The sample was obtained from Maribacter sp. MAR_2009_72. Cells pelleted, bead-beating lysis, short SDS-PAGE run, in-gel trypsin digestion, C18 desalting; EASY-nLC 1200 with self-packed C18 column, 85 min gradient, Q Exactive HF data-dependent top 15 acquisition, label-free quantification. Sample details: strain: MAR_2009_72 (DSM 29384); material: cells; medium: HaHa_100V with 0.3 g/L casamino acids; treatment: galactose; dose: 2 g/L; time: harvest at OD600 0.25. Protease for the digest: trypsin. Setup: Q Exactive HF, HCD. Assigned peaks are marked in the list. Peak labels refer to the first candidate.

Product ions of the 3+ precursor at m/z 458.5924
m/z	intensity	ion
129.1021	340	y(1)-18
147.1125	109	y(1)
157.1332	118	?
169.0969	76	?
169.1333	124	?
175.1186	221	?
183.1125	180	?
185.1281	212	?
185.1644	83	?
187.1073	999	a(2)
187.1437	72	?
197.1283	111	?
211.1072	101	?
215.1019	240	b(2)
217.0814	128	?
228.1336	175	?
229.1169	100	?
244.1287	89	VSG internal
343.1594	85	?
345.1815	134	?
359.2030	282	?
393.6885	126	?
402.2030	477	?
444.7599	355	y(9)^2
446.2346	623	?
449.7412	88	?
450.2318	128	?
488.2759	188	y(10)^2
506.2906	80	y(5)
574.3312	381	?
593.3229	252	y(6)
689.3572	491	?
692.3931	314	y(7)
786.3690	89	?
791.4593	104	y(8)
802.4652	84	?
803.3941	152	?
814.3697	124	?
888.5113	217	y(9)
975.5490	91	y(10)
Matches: {"DVLASPVVSGSSKK": "99%"}
Formula: C59H104N16O21
Bond coverage: 8 of 13
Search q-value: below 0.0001
Order not shown by the fragments: D1-V2, L3-A4, G10-K13